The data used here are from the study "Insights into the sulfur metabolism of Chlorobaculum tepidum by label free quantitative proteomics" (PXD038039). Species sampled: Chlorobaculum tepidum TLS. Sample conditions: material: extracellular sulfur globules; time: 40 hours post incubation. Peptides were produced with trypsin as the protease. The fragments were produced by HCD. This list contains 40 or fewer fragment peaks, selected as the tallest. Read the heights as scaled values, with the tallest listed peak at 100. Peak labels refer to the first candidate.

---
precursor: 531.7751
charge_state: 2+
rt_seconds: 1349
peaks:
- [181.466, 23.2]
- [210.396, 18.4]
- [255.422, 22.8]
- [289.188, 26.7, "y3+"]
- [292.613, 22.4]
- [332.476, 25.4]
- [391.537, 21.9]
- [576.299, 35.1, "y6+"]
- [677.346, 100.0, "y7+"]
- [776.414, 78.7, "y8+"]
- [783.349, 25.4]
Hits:
- ASQVTSEAAAK [0.90]
Precursor mass error: +0.3 ppm; Neutral mass: 1061.536 Da; Peptide ends: one end was not made by the enzyme; Order taken from the database: A1-Q3, S6-A8, A9-K11